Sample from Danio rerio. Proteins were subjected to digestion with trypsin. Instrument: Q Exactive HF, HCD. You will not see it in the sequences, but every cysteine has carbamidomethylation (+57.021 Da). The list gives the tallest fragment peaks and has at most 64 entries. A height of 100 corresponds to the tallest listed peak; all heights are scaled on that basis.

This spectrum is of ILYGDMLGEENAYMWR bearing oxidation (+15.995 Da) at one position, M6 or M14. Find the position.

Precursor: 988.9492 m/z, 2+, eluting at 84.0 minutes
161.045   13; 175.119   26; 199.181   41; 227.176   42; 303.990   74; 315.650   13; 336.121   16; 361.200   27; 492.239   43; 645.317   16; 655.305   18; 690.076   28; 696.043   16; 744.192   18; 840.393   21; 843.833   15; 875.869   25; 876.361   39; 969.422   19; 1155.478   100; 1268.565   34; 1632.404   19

Placement on M6 fits y3 at 492.239, y9 at 1155.478 and y10 at 1268.565; placement on M14 does not. Assigned site M6: ILYGDM[Oxidation]LGEENAYMWR.

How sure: 99%
Labelled peaks: 175.12 = y1 | 199.18 = a2 | 227.18 = b2 | 336.12 = internal YGD | 361.20 = y2 | 492.24 = y3 | 655.31 = y4 | 840.39 = y6 | 875.87 = y14^2 | 969.42 = y7 | 1155.48 = y9 | 1268.57 = y10